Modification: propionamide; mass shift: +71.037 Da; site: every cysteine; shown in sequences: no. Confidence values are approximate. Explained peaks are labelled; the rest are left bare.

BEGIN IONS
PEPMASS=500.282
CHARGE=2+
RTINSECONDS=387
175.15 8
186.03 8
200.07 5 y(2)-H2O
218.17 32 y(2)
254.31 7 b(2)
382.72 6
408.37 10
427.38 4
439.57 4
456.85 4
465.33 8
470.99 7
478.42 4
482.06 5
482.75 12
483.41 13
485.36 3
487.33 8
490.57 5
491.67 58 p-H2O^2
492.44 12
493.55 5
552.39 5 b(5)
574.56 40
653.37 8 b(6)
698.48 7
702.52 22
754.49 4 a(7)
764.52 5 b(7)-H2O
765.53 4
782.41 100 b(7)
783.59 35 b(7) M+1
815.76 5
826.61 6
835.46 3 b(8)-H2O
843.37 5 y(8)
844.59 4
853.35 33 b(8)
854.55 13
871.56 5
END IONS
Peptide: RPQGLTEAK
Probability correct: 0.99
Backbone bonds with an ion: 6 of 8; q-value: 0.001; Observed mass: 998.549 Da

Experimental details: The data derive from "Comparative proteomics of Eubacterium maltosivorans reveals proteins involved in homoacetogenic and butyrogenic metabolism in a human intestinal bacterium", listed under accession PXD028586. Origin (species): Eubacterium maltosivorans. Recorded for this sample: material: cells; time: late exponential phase. The digest was prepared with trypsin. These are CID spectra acquired on LTQ Orbitrap. Expect fragment mass errors of up to 0.5 m/z.